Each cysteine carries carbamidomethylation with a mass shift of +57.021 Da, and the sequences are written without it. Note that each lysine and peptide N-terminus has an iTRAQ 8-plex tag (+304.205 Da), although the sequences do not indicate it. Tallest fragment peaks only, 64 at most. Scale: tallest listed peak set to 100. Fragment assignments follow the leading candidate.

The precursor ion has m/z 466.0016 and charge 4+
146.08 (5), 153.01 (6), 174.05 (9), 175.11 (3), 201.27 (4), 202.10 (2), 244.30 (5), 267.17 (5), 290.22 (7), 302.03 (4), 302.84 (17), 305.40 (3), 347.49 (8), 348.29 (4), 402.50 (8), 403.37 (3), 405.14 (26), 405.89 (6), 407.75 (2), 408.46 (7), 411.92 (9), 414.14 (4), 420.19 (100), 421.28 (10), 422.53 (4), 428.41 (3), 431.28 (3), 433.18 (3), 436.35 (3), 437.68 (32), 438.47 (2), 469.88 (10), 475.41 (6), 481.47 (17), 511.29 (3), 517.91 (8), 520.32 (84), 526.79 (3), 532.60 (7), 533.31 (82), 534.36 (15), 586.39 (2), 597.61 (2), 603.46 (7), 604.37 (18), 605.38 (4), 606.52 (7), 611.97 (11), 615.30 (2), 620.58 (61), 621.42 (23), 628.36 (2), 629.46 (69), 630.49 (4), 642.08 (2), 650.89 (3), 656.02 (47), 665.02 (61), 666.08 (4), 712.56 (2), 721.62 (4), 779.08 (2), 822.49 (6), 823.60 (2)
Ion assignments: 302.84 b3^2, 405.14 y4^2, 411.92 b4^2, 420.19 b1, 421.28 b1 isotope, 469.88 y5^2, 481.47 y9^3, 517.91 b6-H2O^2, 520.32 y6^2, 533.31 b2, 534.36 b2 isotope, 586.39 b3-H2O, 604.37 b3, 605.38 b3 isotope, 629.46 y7^2, 656.02 y8-H2O^2, 665.02 y8^2, 721.62 y9^2, 822.49 b4, 823.60 b4 isotope
Proposed peptide: DIAW[+31.9898]TEDSKR - probable
Modified residues: dioxidation on W4
Molecular formula: C66[13C]14H129N21[15N]2O27
Theoretical neutral mass: 1859.9839 Da
Bonds covered: 6 of 9
Protein match: WD repeat-containing protein 1 (Wdr1, Q5RKI0)
Position in protein: 107-116
Order taken from the database: D7-R10

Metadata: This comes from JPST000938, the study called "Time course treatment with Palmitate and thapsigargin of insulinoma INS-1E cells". The sample is from Rattus rattus. Digestion was done with trypsin. Spectra were recorded on LTQ Orbitrap Velos using CID fragmentation. MS2 resolution: low (0.5 m/z tolerance).